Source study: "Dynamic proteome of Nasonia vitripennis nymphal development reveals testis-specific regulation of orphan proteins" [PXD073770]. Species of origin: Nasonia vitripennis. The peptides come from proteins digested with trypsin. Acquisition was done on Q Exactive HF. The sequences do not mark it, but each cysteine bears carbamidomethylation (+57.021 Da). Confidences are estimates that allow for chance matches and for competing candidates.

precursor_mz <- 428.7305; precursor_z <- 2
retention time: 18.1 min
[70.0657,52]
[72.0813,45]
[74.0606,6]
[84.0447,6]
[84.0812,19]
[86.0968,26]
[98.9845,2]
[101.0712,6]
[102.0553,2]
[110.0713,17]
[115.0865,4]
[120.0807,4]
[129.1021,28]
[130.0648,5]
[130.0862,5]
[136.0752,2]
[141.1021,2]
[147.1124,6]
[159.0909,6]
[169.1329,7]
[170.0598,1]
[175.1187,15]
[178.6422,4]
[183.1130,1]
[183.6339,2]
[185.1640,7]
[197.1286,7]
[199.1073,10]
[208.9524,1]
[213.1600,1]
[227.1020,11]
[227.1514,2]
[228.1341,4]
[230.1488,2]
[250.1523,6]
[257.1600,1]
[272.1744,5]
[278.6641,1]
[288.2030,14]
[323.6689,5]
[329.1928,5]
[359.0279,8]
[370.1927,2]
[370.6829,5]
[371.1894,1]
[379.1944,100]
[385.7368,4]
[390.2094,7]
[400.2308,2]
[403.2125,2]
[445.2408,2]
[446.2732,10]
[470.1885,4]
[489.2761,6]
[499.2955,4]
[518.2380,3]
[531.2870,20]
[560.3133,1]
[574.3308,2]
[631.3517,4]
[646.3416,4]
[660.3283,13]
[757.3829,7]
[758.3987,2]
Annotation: 175.12: y1 +R; 288.20: y2 +I; 531.29: y4 +NE; 660.33: y5 +E; 757.38: y6 +P; 379.19: y6^2; 197.13: b2 +VP; 370.19: y6-18^2; 370.68: y6-17^2; 169.13: a2; 199.11: PE-28 internal; 227.10: PE internal; 470.19: PENE internal; 70.07: imm(P); 72.08: imm(V); 84.04: imm(E-18); 86.10: imm(L/I); 102.06: imm(E)
Putative peptide: VPENEIR (98%)
Molecular formula: C36H61N11O13
Intensity explained: 61%
Source protein: AP-2 complex subunit alpha (A0A7M7Q9L9)
Organism: Nasonia vitripennis
Measured neutral mass: 855.446 Da
Residues the ladder does not order: N4-E5